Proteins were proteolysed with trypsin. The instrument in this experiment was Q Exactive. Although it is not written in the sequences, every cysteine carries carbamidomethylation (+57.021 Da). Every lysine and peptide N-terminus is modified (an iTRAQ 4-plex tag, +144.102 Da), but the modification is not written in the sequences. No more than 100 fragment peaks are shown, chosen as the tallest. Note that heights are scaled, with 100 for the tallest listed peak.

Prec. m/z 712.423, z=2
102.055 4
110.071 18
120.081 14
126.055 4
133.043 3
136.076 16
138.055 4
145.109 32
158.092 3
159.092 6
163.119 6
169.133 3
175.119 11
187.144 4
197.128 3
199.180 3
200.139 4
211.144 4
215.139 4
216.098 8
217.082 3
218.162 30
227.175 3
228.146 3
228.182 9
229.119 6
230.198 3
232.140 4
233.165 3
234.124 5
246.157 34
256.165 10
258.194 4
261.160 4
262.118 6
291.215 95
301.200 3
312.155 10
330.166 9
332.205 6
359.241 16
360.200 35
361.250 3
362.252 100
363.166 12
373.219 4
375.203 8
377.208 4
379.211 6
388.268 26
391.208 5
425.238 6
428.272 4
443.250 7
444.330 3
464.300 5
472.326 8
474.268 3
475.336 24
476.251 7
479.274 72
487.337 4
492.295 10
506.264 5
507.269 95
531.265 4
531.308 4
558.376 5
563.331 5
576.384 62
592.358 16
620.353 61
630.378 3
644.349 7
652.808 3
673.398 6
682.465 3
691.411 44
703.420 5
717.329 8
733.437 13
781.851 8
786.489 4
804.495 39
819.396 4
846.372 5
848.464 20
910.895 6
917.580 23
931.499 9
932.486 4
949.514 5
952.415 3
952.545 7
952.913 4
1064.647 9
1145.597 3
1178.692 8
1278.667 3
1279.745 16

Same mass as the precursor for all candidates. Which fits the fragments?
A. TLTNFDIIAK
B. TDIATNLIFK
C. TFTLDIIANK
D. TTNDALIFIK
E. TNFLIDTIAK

Answer: E (TNFLIDTIAK). Matched b and y ion counts: 7 for A, 4 for B, 3 for C, 3 for D and 16 for E.

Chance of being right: 0.99
Peak labels:
120.081  Imm-F
145.109  whole tag
187.144  internal TI-CO
197.128  internal TI-H2O
199.180  internal LI-CO
215.139  internal TI
217.082  internal DT
218.162  a1
227.175  internal LI
229.119  internal ID
233.165  internal FL-CO
234.124  internal NF-CO
246.157  b1
261.160  internal FL
262.118  internal NF
291.215  y1
312.155  internal IDT-H2O
330.166  internal IDT
332.205  a2
360.200  b2
362.252  y2
375.203  internal NFL
443.250  internal LIDT
475.336  y3
479.274  a3
507.269  b3
558.376  y4-H2O
576.384  y4
592.358  a4
620.353  b4
673.398  y5-H2O
691.411  y5
703.420  precursor-H2O 2+
733.437  b5
786.489  y6-H2O
804.495  y6
848.464  b6
917.580  y7
931.499  b7-H2O
932.486  b7-NH3
949.514  b7
1064.647  y8
1178.692  y9